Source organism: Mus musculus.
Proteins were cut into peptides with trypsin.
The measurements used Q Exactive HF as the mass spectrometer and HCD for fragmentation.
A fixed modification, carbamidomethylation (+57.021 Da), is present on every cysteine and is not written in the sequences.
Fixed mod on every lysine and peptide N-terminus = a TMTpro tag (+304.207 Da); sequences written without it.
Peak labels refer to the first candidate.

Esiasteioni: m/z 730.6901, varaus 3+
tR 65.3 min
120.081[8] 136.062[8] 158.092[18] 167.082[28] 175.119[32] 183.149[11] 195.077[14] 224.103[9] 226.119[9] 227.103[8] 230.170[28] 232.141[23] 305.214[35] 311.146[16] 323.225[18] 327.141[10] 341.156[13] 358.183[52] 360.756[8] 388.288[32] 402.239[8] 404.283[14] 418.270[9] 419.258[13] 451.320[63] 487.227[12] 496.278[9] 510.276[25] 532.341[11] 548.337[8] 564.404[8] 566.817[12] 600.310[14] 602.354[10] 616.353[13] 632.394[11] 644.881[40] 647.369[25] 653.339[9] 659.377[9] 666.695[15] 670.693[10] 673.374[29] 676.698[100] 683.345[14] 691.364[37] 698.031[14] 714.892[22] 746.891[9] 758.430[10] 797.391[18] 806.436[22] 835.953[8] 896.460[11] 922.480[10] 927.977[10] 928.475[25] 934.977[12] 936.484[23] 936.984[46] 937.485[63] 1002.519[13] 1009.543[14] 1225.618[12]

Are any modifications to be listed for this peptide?
Yes. Modification(s): oxidation on M10 and phosphorylation on S14.

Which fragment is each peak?
y1+ 175.12, y2+ 232.14, b1+ 419.26, b2+ 532.34, b3+ 647.37, b4++ 402.24, b6++ 510.28, b7++ 566.82, b8++ 616.35, b9++ 673.37, b10++ 746.89, b13++ 896.46, y1-NH3+ 158.09, y4-H3PO4+ 358.18, y5-H3PO4+ 487.23, y6-H3PO4+ 600.31, b6-NH3+ 1002.52, parent-H3PO4+++ 698.03, whole tag 305.21

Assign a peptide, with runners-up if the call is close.
NIDRSEIVNM[Oxidation]LEGS[Phospho]GR
Confidence: almost certain

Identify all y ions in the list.
y1 and y2.

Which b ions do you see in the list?
b1, b2, b3, b4, b6, b7, b8, b9, b10 and b13.

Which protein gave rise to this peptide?
Ankyrin-1 (Ank1, Q02357), residues 1469 to 1484.